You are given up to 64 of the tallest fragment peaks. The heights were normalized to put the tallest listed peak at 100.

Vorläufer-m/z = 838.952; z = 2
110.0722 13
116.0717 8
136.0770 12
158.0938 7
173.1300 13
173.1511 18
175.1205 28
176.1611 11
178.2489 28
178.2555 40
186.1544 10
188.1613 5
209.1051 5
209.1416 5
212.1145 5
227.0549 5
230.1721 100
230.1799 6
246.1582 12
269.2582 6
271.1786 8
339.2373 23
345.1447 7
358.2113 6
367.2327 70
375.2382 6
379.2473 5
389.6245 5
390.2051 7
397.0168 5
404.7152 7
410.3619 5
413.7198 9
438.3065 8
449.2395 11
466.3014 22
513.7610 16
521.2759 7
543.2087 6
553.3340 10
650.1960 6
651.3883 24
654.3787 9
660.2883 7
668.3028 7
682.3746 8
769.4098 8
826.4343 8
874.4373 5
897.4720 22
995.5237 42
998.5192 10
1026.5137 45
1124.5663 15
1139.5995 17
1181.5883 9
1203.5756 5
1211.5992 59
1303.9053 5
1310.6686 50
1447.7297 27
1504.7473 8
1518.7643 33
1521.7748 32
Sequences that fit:
- [+229.1629]-HVSESGAELYSIR, 0.99
PTMs: a TMT 6/10/11-plex tag on the N-terminus | Molecular formula: C70[13C]4H118N19[15N]O24 | Theoretical neutral mass: 1675.8732 Da | Matched intensity: 66% | Observed mass: 1675.889 Da
Assignments: tag ion at 230.1721 | b1 at 367.2327 | y11 at 1211.5992 | y12 at 1310.6686 | b8 at 1026.5137 | y9 at 995.5237 | y1 at 175.1205 | y5 at 651.3883 | a1 at 339.2373 | b2 at 466.3014 | b7 at 897.4720 | b9 at 1139.5995 | b8++ at 513.7610 | y10 at 1124.5663 | immonium H at 110.0722 | immonium Y at 136.0770 | b7++ at 449.2395 | a8 at 998.5192 | b3 at 553.3340 | b6++ at 413.7198 | a4 at 654.3787 | b5 at 769.4098 | b4 at 682.3746 | y2-NH3 at 271.1786 | b6 at 826.4343 | a2 at 438.3065 | b6-H2O++ at 404.7152 | y4-NH3 at 521.2759 | int. ESGA at 345.1447 | y1-NH3 at 158.0938 | y3-NH3 at 358.2113 | y3 at 375.2382

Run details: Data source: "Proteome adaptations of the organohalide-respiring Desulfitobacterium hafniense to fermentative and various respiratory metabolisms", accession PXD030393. Sample species: Desulfitobacterium hafniense DCB-2. Sample conditions: strain: DCB-2; material: cells; extract: OFF-Gel peptide fraction; fraction: 05. Digestion of the proteins employed trypsin. The spectra come from Orbitrap Fusion Lumos, and fragmentation was by HCD.